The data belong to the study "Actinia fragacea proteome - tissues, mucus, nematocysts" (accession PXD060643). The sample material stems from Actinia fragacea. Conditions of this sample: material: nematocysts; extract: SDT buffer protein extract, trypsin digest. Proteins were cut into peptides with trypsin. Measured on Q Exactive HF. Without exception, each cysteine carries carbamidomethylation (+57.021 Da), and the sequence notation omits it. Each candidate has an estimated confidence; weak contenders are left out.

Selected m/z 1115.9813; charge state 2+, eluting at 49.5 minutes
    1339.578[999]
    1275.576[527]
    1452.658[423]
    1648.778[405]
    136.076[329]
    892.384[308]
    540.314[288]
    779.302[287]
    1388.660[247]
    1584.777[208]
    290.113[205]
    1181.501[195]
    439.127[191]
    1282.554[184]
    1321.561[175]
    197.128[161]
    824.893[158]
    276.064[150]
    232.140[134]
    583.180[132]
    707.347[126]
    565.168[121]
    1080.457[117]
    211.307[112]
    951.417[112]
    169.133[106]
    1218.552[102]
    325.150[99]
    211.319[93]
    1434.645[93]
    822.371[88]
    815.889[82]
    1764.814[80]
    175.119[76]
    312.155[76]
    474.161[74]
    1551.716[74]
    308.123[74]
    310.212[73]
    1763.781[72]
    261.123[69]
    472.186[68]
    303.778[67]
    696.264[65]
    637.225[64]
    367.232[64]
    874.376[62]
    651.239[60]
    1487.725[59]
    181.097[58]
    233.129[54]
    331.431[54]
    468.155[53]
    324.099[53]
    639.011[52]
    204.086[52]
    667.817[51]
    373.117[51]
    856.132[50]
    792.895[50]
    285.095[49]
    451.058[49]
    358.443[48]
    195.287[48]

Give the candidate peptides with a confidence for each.
GSYCDPVLGTTEEDM[+15.9949]TNLGR
Confidence in the match: near certain
Alternatives: none found

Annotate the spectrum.
1339.578: y12, 1275.576: y12-64, 1452.658: y13, 1648.778: y15, 136.076: imm Y, 892.384: b8, 779.302: b7, 1388.660: y13-64, 1584.777: y15-64, 290.113: b3-18, 1181.501: y10, 439.127: int. YCD, 1282.554: y11, 1321.561: y12-18, 197.128: int. PV, 824.893: y15(2+), 276.064: int. CD, 232.140: y2, 583.180: b5, 707.347: y6, 565.168: b5-18, 1080.457: y9, 951.417: y8, 169.133: int. PV-28, 1218.552: y11-64, 1434.645: y13-18, 822.371: y7, 815.889: y15-18(2+), 175.119: y1, 312.155: int. DPV, 1551.716: y14, 308.123: b3, 310.212: int. PVL, 472.186: int. CDPV, 367.232: int. PVLG, 874.376: b8-18, 1487.725: y14-64, 468.155: b4, 324.099: int. YC, 373.117: int. CDP, 792.895: y15-64(2+)